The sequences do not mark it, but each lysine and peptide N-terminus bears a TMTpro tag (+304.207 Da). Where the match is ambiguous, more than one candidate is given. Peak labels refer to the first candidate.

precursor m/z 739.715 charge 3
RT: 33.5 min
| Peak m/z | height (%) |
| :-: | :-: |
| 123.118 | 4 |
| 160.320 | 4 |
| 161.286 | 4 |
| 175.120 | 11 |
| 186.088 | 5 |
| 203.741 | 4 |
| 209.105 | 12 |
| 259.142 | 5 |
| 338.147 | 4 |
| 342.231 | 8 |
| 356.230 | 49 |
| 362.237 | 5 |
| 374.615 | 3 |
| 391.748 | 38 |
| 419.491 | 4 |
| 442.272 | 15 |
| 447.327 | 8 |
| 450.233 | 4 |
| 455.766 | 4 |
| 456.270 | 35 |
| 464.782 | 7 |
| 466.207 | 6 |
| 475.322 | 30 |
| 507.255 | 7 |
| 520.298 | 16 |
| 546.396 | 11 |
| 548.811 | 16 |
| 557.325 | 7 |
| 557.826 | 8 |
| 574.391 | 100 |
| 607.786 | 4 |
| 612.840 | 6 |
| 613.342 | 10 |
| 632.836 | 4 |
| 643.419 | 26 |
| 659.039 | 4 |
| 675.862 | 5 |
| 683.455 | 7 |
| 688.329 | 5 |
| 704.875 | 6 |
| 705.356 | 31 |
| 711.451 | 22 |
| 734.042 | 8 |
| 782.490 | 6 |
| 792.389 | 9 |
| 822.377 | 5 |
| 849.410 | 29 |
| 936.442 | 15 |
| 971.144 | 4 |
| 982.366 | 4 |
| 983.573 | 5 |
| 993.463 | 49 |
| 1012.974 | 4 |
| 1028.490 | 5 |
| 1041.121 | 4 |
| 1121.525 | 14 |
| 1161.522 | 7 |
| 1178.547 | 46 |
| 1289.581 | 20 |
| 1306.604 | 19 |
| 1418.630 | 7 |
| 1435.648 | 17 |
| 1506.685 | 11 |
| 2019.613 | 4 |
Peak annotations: 574.39 is b3 | 993.46 is y11 | 356.23 is b4++ | 1178.55 is y13 | 391.75 is b5++ | 456.27 is b6++ | 705.36 is y7 | 475.32 is b2 | 849.41 is y9 | 711.45 is b4 | 1289.58 is y14-NH3 | 1306.60 is y14 | 1435.65 is y15 | 520.30 is b7++ | 548.81 is b8++ | 936.44 is y10 | 1121.53 is y12 | 209.11 is int. HA | 175.12 is y1 | 1506.69 is y16 | 546.40 is a3 | 792.39 is y8 | 734.04 is precursor-NH3+++ | 447.33 is a2 | 683.46 is a4 | 507.26 is y5 | 1418.63 is y15-NH3 | 1161.52 is y13-NH3 | 782.49 is b5 | 466.21 is int. HAEQ | 612.84 is b9++ | 259.14 is y2-NH3 | 822.38 is y17++ | 362.24 is b1 | 675.86 is b11-H2O++ | 688.33 is y7-NH3 | 186.09 is int. QG | 338.15 is int. HAE | 632.84 is b10-NH3++ | 450.23 is y4
Sequence: GLVHAEQGQGSGSPTGSSTR
Confidence: 0.99
Also possible: none in contention
Modified residues: only the fixed ones
Theoretical neutral mass: 2216.1106 Da
Share of listed intensity explained: 82%
Bonds covered: 16 of 19
Protein match: Mitochondrial potassium channel (Ccdc51, Q3URS9)
Location: 268-287

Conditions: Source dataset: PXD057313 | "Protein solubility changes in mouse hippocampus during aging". The sample was sourced from Mus musculus. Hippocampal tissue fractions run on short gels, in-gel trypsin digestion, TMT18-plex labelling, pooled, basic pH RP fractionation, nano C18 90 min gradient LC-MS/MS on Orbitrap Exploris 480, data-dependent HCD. Conditions of this sample: run type: fraction series; material: hippocampus; fraction: 34. The peptides come from proteins digested with trypsin. Acquisition: HCD on Orbitrap Exploris 480.